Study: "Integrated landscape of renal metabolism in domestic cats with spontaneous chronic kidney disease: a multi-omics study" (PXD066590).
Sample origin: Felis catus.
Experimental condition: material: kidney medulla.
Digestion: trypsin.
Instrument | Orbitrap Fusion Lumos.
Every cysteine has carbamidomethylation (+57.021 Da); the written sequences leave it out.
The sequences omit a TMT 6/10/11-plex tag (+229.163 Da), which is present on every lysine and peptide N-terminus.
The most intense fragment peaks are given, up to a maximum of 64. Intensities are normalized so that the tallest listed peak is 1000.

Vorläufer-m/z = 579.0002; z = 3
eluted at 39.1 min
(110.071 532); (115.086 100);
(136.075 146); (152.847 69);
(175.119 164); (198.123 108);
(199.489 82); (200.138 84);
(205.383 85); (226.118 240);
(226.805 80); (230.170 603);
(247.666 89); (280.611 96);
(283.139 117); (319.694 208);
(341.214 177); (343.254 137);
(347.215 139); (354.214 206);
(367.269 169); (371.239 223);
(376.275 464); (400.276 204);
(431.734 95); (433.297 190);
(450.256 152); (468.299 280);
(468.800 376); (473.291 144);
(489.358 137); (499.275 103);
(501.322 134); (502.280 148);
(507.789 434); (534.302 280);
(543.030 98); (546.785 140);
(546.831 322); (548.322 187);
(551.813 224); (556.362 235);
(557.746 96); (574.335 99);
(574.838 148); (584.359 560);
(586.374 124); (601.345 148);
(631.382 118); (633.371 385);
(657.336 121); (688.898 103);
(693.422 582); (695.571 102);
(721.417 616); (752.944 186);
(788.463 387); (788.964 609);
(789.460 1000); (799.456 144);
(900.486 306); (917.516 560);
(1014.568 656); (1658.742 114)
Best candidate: LGPSHPQGVVYPVR (prob. 0.99)
Modifications: only the fixed ones; Chemical formula: C77[13C]4H128N21[15N]O20; Monoisotopic mass: 1733.9780 Da; Mass error: +0.5 ppm; Share of listed intensity explained: 58%; Bonds covered: 11 of 13; Source protein: Heparan sulfate proteoglycan 2 (HSPG2, A0ABI8AJX6); Taxon: Felis catus; Observed mass: 1733.979 Da; Order not fixed by the main ion series: P3-S4, P12-V13
Annotation: 110.071 (imm(H)); 136.075 (imm(Y)); 175.119 (y1); 198.123 (int. PQ-CO); 226.118 (int. PQ); 230.170 (intact tag); 283.139 (int. PQG); 343.254 (b1); 354.214 (y3-NH3); 371.239 (y3); 400.276 (b2); 499.275 (y9-NH3 2+); 502.280 (b8 2+); 507.789 (y9 2+); 534.302 (y4); 551.813 (b9 2+); 556.362 (a4); 584.359 (b4); 601.345 (b10 2+); 633.371 (y5); 693.422 (a5); 721.417 (b5); 789.460 (y7); 900.486 (y8-NH3); 917.516 (y8); 1014.568 (y9)